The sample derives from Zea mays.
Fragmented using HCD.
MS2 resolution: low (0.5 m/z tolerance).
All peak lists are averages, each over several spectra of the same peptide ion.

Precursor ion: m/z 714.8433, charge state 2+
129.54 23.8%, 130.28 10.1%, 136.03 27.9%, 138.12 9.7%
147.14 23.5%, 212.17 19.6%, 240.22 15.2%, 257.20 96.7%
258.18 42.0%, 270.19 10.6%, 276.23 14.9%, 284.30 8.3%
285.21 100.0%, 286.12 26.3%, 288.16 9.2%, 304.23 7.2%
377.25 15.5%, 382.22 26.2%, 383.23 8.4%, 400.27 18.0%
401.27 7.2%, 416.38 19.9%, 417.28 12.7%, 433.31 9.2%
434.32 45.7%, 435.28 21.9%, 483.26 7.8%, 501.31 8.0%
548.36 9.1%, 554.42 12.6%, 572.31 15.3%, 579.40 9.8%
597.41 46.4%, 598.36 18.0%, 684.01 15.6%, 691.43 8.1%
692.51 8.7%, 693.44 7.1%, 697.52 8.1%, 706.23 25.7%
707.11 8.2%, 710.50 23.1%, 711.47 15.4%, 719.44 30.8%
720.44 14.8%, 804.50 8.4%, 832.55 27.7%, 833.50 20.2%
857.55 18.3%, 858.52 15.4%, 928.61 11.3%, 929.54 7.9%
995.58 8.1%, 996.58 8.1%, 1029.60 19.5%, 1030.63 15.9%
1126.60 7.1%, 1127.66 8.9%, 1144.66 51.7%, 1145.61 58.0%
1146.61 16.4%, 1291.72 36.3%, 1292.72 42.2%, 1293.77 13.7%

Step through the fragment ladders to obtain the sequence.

From precursor m/z 714.8433 and charge 2+, the neutral mass comes to 1427.672 Da.

For the y series, read from the C-terminus and start from water plus a proton (19.018):
y1 147.14: +128.12 = K/Q
y2 276.23: +129.09 = E
y3 377.25: +101.02 = T
y4 434.32: +57.07 = G
y5 597.41: +163.09 = Y
y6 710.50: +113.09 = L/I
y7 857.55: +147.05 = F
y8 928.61: +71.06 = A
y9 1029.60: +100.99 = T
y10 1144.66: +115.06 = D
y11 1291.72: +147.06 = F
The gap from the last y ion to the whole peptide (MH+) is 136.96, which corresponds to H

b-ion series, N-terminus onward, starting at 1.007 (a proton):
b2 285.21: +284.20 = a mass that would fit F + H, or H + M(+15.99), or K/Q + R
b3 400.27: +115.06 = D
b4 501.31: +101.04 = T
b5 572.31: +71.00 = A
b6 719.44: +147.13 = F
b7 832.55: +113.11 = L/I
b8 995.58: +163.03 = Y

The peptide HFDTAFLYGTEK is the match, with a theoretical mass of 1427.672 Da. The ladders do not distinguish L from I or K from Q.

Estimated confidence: 99%
Matched peaks: immonium Y 136.03 | y1 147.14 | a2 257.20 | y2 276.23 | b2 285.21 | y3 377.25 | b3-H2O 382.22 | b3-H2O+i 383.23 | b3 400.27 | y4 434.32 | b4-H2O 483.26 | b4 501.31 | b5-H2O 554.42 | b5 572.31 | y5-H2O 579.40 | y5 597.41 | y5+i 598.36 | a6 691.43 | y6-H2O 692.51 | p-H2O^2 706.23 | y6 710.50 | b6 719.44 | b6+i 720.44 | a7 804.50 | b7 832.55 | y7 857.55 | y8 928.61 | y8+i 929.54 | b8 995.58 | y9 1029.60 | y9+i 1030.63 | y10-H2O 1126.60 | y10-NH3 1127.66 | y10 1144.66 | y11 1291.72